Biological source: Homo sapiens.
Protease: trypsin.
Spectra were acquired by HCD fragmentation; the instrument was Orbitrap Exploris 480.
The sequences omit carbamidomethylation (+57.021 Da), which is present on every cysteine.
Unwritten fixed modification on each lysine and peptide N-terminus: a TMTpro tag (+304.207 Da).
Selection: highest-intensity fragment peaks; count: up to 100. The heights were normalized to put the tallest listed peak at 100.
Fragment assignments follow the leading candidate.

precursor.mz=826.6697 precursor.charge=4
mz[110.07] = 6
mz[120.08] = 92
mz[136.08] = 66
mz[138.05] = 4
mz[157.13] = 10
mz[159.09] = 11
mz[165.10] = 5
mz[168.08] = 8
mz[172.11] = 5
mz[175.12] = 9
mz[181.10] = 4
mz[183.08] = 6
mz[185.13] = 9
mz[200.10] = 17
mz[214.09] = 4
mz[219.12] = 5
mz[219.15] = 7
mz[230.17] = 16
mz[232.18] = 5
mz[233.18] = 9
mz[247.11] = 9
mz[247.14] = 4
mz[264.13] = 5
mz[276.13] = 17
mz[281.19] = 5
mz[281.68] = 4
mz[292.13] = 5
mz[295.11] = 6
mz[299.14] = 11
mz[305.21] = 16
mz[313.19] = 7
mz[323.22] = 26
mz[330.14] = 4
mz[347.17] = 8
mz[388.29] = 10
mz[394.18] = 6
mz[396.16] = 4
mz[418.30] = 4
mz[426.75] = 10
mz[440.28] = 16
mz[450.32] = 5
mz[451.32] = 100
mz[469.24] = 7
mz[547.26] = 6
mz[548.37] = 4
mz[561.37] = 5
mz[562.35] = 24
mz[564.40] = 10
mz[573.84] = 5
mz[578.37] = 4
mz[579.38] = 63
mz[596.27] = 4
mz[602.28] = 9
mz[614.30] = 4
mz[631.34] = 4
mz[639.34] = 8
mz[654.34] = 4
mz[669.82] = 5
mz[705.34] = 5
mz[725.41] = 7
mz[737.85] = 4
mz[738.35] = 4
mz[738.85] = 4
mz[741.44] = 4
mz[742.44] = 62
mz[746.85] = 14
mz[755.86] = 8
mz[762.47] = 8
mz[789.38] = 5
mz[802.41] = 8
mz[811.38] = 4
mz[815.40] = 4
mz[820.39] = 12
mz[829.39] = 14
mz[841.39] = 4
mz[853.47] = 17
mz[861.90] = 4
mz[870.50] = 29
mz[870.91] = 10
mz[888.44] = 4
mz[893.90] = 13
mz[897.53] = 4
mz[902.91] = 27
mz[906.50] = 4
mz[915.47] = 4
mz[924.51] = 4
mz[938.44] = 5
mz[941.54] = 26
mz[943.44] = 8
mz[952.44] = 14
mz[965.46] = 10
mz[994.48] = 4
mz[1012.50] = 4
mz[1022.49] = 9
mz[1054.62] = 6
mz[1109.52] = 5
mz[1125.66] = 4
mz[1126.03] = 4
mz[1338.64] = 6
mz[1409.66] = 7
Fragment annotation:
451.32,y1 +K
579.38,y2 +Q
742.44,y3 +Y
870.50,y4 +Q
941.54,y5 +A
1054.62,y6 +L
1125.66,y7 +A
631.34,b2 +YY
802.41,b5 +GGG
965.46,b6 +Y
1022.49,b7 +G
1109.52,b8 +S
1338.64,b10 +TQ
1409.66,b11 +A
561.37,y2-H2O
562.35,y2-NH3
281.68,y2-NH3^2
725.41,y3-NH3
853.47,y4-NH3
924.51,y5-NH3
440.28,a1
157.13,AL-CO internal
172.11,QA-CO internal
185.13,AL internal
200.10,QA internal
219.12,M(+15.99)V-CO internal
219.15,VF-CO internal
247.11,M(+15.99)V internal
247.14,VF internal
264.13,QY-CO internal
276.13,FQ internal
292.13,QY internal
295.11,FM(+15.99) internal
313.19,QAL internal
347.17,FQA internal
394.18,FM(+15.99)V internal
396.16,TFM(+15.99) internal
120.08,immonium F
136.08,immonium Y
305.21,whole tag
Possible peptides:
  YYGGGYGSTQATFM(+15.99)VFQALAQYQK	secure
Theoretical neutral mass: 3302.6567 Da; Error: -2.1 ppm; Matched intensity: 62%; Bond coverage: 14 of 23; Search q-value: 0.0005; Observed mass: 3302.650 Da